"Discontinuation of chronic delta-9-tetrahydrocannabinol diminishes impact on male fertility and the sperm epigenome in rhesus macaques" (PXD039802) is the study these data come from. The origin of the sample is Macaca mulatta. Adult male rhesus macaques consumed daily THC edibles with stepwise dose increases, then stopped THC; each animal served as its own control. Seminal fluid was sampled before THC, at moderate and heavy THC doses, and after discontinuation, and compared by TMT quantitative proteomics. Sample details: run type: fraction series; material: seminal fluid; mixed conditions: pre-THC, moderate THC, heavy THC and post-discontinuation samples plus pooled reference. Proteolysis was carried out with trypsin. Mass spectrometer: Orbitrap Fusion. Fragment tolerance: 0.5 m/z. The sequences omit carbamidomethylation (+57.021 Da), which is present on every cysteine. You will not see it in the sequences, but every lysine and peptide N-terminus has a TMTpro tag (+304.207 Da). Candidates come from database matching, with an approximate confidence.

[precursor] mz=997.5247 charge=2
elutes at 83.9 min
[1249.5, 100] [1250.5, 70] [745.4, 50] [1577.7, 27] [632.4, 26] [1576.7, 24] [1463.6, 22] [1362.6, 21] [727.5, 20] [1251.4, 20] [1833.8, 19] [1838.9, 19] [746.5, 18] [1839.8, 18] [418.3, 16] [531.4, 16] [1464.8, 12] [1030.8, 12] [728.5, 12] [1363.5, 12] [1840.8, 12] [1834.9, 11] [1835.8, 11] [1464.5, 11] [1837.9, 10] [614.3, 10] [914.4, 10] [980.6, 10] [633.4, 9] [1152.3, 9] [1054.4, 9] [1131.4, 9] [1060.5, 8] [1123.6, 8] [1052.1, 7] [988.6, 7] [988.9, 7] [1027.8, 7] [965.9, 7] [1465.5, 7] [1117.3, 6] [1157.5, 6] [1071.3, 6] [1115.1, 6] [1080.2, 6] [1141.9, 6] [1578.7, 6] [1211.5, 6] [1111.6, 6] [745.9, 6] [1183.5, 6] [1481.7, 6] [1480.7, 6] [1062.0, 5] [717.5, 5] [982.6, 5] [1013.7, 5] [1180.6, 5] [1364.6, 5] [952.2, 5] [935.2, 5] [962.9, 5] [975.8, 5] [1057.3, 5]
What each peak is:
ion	m/z
y8+	935.2
y10+ +GC	1152.3
y11+ +P	1249.5
y12+ +L	1362.6
y13+ +T	1463.6
y14+ +L	1576.7
b1+ +L	418.3
b2+ +L	531.4
b3+ +T	632.4
b4+ +L	745.4
b11+	1480.7
b12+ +P	1577.7
b3-H2O+	614.3
b4-H2O+	727.5
a4+	717.5
p-H2O++	988.6
b3+ isotope	633.4
b4-H2O+ isotope	728.5
y11+ isotope	1250.5
y12+ isotope	1363.5
y13+ isotope	1464.5
b11+ isotope	1481.7
b12+ isotope	1578.7
Best candidate: LLTLPGCSSSCPLER
Chance of being right: 0.99
Formula: C78[13C]7H145N21[15N]2O27S2
Theoretical neutral mass: 1993.0297 Da
Precursor error: +2.6 ppm
Share of listed intensity explained: 58%
Bond coverage: 8 of 14
Neutral mass: 1993.035 Da
Peptide ends: one end was not made by the enzyme
Residues the ladder does not order: G6-C7, S8-C11, L13-R15